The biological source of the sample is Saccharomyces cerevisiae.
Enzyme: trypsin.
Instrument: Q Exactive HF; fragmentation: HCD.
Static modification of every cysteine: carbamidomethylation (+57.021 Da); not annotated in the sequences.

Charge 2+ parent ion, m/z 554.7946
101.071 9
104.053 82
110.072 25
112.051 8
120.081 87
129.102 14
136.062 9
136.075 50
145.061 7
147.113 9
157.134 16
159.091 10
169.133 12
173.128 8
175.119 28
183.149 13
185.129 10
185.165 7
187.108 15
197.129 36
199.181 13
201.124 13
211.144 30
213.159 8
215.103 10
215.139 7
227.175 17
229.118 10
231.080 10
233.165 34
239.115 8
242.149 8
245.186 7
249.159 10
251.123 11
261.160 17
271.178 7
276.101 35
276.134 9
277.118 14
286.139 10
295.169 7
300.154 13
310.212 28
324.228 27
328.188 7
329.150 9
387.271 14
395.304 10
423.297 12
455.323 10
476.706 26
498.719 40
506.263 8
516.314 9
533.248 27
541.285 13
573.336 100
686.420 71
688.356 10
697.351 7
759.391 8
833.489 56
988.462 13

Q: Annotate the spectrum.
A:
y1	175.119
y3	387.271
y4	516.314
y5	573.336
y6	686.420
y7	833.489
b2	145.061
b3	276.101
y2-NH3	271.178
int(GEV)	286.139
int(LGE)	300.154
imm(M)	104.053
imm(F)	120.081

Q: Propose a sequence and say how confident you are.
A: SGMFLGEVLR
Certainty: 99%